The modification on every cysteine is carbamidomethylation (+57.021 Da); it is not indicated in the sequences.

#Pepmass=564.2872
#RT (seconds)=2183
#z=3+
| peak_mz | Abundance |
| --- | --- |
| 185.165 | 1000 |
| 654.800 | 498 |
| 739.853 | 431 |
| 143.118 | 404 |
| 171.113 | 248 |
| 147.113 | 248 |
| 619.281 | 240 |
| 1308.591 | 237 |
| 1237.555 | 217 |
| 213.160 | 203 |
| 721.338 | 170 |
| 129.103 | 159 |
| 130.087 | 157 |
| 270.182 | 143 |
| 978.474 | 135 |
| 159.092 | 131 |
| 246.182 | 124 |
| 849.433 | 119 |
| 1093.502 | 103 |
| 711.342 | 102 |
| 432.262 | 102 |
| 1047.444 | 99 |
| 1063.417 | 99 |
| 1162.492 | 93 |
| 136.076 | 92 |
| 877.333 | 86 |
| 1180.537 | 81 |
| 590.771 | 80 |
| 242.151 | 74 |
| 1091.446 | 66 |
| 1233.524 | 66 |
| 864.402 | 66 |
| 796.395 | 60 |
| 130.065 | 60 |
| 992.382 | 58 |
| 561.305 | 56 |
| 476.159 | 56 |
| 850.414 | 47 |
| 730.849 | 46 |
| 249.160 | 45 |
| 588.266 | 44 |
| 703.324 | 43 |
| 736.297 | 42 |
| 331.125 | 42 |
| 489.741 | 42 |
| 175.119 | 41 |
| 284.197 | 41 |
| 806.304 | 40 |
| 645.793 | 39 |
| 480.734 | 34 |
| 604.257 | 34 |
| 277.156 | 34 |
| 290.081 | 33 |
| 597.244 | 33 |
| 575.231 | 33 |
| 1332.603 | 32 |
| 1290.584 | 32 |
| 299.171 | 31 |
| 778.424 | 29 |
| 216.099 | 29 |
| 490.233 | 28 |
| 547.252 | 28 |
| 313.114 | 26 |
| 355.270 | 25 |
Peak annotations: 129.103 = y1-H2O+, 130.087 = y1-NH3+, 143.118 = int(IG-CO), 147.113 = y1+, 159.092 = immonium W, 171.113 = int(IG), 185.165 = a2+, 213.160 = b2+, 216.099 = int(AGS), 242.151 = int(GIA), 246.182 = y2+, 270.182 = b3+, 284.197 = int(IGI), 290.081 = int(CE), 299.171 = int(GIAG), 331.125 = int(AGSD), 432.262 = y3+, 476.159 = int(CEW), 480.734 = y7-H2O++, 489.741 = y7++, 547.252 = y8++, 561.305 = y4+, 575.231 = int(CEWV), 590.771 = y9++, 604.257 = int(KCEW), 619.281 = y10++, 645.793 = y11-H2O++, 654.800 = y11++, 703.324 = y5-H2O+, 711.342 = y12++, 721.338 = y5+, 730.849 = y13-H2O++, 739.853 = y13++, 796.395 = y14++, 849.433 = y6+, 978.474 = y7+, 1093.502 = y8+, 1180.537 = y9+, 1237.555 = y10+, 1290.584 = y11-H2O+, 1308.591 = y11+
Proposed peptide: VIGIAGSDEKCEWVK (0.99)
Elemental formula: C74H119N19O24S
Theoretical neutral mass: 1689.8396 Da
Mass error: +0.1 ppm
Source protein: Dehydrogenase FUB6 (FUG_LOCUS211466, A0A2H3GU77)
Organism: Gibberella zeae
Neutral mass: 1689.840 Da
Order taken from the database: none

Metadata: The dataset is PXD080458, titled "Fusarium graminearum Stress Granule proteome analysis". The origin of the sample is Fusarium graminearum. Sample details: extract: stress granule-enriched fraction. The peptides result from digestion with trypsin. The mass spectrometer used for acquisition was Q Exactive.